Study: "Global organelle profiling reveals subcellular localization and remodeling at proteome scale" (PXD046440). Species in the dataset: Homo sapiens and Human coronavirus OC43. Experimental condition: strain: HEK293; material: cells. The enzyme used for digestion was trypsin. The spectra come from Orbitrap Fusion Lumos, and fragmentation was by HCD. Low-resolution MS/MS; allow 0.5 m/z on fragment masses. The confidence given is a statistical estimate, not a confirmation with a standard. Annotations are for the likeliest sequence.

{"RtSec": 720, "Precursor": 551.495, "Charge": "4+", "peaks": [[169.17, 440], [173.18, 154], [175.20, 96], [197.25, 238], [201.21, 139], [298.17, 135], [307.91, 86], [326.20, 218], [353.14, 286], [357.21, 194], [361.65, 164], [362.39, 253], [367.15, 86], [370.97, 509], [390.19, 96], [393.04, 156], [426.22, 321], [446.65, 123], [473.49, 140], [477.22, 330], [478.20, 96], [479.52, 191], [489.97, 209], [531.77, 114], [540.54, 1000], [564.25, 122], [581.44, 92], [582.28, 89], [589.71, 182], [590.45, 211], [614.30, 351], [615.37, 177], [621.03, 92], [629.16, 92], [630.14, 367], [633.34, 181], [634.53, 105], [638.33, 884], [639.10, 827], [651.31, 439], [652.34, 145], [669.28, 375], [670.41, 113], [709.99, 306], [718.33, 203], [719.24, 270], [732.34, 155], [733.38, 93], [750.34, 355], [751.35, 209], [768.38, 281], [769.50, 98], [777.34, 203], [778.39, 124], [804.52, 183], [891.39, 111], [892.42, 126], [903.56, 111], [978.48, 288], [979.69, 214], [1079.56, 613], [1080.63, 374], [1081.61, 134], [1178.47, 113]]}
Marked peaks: y1 175.20, y5^2 307.91, y3 390.19, y11^3 426.22, y4 477.22, y4 isotope 478.20, y12^3 479.52, y8^2 489.97, b6-H2O 564.25, y10^2 589.71, y5 614.30, y5 isotope 615.37, y11^2 638.33, b7-H2O 651.31, b7-H2O isotope 652.34, b7 669.28, b7 isotope 670.41, y12^2 718.33, b8-H2O 750.34, b8 768.38, b8 isotope 769.50, y6 777.34, y6 isotope 778.39, y7 891.39, y8 978.48, y9 1079.56, y9 isotope 1080.63, y10 1178.47
Ranked matches:
1. ESGHGNSVC[Carbamidomethyl]PVTSNYHSSQR (0.99)
Formula: C88H135N31O34S | Bonds covered: 12 of 19 | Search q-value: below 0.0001 | Taxon: Homo sapiens | Measured neutral mass: 2201.951 Da | Order taken from the database: E1-S7, S18-Q19